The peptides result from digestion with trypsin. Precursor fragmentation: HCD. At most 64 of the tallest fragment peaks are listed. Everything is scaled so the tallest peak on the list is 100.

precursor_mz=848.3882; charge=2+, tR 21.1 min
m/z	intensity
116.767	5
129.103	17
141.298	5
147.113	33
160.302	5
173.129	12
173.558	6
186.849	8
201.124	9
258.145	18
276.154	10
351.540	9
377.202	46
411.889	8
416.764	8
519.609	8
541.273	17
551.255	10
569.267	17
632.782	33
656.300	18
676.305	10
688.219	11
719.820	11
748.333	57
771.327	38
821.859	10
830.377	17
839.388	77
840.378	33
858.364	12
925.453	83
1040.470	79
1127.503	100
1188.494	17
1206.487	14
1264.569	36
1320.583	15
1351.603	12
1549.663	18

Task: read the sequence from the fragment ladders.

The neutral mass is 1694.762 Da for the 2+ precursor at m/z 848.3882.

y series | from C-terminus | start H2O + H+ (19.018):
y1 147.113: +128.095 = K
y2 276.154: +129.041 = E
y3 377.202: +101.048 = T
y(n) 925.453: +548.251 = residues not identified by this step
y(n) 1040.470: +115.017 = tentatively D
y(n) 1127.503: +87.033 = S
y(n) 1264.569: +137.066 = H
y(n) 1351.603: +87.034 = S
Delta mass, final y ion to intact peptide (MH+): 344.17 = residues not identified by this step

b series, reading in from the N-terminus, initial value a proton (1.007):
b2 201.124: +200.117 = possibly L/I + S, or T + V (order not shown)
b3 258.145: +57.021 = G
b(n) 569.267: +311.122 = residues not identified by this step
b(n) 656.300: +87.033 = S
b(n) 771.327: +115.027 = tentatively D
b(n) 858.364: +87.037 = S
b(n) 1206.487: +348.123 = residues not identified by this step
b(n) 1549.663: +343.176 = residues not identified by this step
From the last b ion to the whole peptide (MH+, less water): 128.10 = K

Given the precursor mass, the b ion at 258.145 and the y ion at 1351.603 break bonds that are 87.03 apart: S
Given the precursor mass, the b ion at 1206.487 and the y ion at 377.202 break bonds that are 113.09 apart: L/I

From these steps alone: [gap 200.117]GSSHS[gap 115.027]S[gap 348.123]LTEK. L stands for leucine or isoleucine, which have the same mass.

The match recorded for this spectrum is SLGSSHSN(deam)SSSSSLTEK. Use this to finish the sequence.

- SL: calculated 200.116, observed 200.117
- N(deam): calculated 115.027, observed 115.027
- SSSS: calculated 348.128, observed 348.123
The whole peptide comes to 1694.760 Da, against 1694.762 measured.

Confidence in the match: 0.99
Assigned peaks:
1127.503 y11
925.453 y9
1040.470 y10
839.388 precursor-H2O^2
748.333 y15^2
377.202 y3
771.327 b8
1264.569 y12
632.782 y12^2
147.113 y1
258.145 b3
656.300 b7
1549.663 b16
129.103 y1-H2O
541.273 a6
1188.494 b13-H2O
569.267 b6
1206.487 b13
173.129 a2
858.364 b9
1351.603 y13
719.820 y14^2
276.154 y2
551.255 b6-H2O
676.305 y13^2
201.124 b2